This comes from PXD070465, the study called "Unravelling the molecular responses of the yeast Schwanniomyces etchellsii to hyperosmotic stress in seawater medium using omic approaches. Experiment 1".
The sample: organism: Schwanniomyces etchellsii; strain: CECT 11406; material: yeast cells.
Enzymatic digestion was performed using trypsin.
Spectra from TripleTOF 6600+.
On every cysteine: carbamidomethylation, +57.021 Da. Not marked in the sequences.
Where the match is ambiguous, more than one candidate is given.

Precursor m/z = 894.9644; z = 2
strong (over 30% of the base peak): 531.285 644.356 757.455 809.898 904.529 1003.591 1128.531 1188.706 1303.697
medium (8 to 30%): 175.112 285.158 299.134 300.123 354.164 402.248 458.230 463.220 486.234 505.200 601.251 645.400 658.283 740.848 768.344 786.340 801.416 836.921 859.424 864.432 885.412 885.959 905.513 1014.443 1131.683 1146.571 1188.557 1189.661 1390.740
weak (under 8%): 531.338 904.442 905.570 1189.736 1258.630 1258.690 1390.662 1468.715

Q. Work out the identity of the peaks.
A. b3 285.158 | y3 402.248 | b6 486.234 | y4 531.285 | b7 601.251 | b8 658.283 | y6 757.455 | b9 786.340 | y15++ 809.898 | b10 885.412 | p-H2O++ 885.959 | y7 904.529 | y8 1003.591 | b12-NH3 1128.531 | b13 1258.630 | y11 1303.697 | y12 1390.740

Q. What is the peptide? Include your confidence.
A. AVNGGSDGQVFLLENLR, probability 0.99